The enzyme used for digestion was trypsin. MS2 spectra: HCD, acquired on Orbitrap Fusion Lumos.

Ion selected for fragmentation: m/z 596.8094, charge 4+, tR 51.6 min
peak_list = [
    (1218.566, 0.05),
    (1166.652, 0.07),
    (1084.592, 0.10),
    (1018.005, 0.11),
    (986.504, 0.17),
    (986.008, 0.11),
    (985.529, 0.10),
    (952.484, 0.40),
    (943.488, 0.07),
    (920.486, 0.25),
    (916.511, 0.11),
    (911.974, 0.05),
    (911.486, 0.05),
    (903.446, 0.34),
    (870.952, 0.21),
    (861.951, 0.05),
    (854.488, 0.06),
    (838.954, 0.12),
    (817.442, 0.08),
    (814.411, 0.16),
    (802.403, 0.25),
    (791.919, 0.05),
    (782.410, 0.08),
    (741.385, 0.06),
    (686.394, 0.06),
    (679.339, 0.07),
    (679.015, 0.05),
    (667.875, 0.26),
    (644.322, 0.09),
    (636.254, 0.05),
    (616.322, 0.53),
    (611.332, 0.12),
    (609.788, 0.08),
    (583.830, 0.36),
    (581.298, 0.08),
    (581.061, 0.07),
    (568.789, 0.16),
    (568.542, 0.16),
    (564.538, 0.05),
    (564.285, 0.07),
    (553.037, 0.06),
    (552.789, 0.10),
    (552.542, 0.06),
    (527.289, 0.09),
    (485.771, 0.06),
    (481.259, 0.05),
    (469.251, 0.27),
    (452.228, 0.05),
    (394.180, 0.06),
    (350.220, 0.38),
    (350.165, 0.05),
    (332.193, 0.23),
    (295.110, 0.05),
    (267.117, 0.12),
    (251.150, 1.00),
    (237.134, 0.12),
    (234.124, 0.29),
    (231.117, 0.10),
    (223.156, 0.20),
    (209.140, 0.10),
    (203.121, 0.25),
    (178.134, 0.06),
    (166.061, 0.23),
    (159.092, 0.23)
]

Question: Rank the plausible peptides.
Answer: LHVMYIGRPVPAM[+15.9949]TWFHGQK 0.99

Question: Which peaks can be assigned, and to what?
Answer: y(3) (332.193), y(4) (469.251), y(5) (616.322), y(6) (802.403), y(7) (903.446), y(7) 2+ (452.228), y(10) (1218.566), y(10) 2+ (609.788), y(14) 2+ (814.411), y(15) 2+ (870.952), y(16) 2+ (952.484), y(17) 2+ (1018.005), y(17) 3+ (679.015), y(19) 4+ (568.542), b(2) (251.150), b(3) (350.220), b(4) (481.259), b(5) (644.322), b(8) 2+ (485.771), b(10) (1166.652), b(10) 2+ (583.830), b(12) 2+ (667.875), b(13) 2+ (741.385), b(14) 2+ (791.919), y(14)-CH4SO 2+ (782.410), y(15)-CH4SO 2+ (838.954), y(15)-H2O 2+ (861.951), y(16)-CH4SO 2+ (920.486), y(16)-H2O 2+ (943.488), y(17)-CH4SO 2+ (986.008), a(2) (223.156), VM-CO internal (203.121), HV-CO internal (209.140), VM internal (231.117), HV internal (237.134), MY-CO internal (267.117), MY internal (295.110), VMY internal (394.180), immonium W (159.092), y(19) 4+ M+1 (568.789), y(17)-CH4SO 2+ M+1 (986.504)